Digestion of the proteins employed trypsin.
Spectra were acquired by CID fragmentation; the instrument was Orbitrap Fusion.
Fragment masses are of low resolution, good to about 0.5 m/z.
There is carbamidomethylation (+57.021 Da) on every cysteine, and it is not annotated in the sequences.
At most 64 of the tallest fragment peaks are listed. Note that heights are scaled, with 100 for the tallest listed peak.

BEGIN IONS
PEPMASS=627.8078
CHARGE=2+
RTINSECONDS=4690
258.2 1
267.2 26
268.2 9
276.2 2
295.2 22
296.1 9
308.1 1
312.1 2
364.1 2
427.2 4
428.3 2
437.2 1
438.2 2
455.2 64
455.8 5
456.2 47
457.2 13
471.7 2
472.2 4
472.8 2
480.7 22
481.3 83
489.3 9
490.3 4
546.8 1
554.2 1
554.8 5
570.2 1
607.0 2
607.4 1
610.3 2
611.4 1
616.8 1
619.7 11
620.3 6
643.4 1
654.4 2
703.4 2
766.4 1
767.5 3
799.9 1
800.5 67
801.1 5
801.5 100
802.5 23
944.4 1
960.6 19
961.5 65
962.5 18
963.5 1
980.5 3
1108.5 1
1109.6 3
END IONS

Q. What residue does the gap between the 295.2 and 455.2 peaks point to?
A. That is a gap of 160.0, so it matches cysteine (C) with carbamidomethylation (residue mass 160.0).

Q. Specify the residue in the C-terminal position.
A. Lysine, symbol K.

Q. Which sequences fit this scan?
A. FFCPTINVEK [almost certain, 99%]

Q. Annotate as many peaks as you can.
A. 267.2: a2+, 276.2: y2+, 295.2: b2+, 427.2: a3+, 455.2: b3+, 471.7: y8-H2O++, 480.7: y8++, 489.3: y4+, 490.3: y4+ iso1, 619.7: prec-NH3++, 766.4: b6+, 800.5: y7+, 960.6: y8+, 961.5: b8-H2O+, 962.5: b8-H2O+ iso1, 1108.5: b9+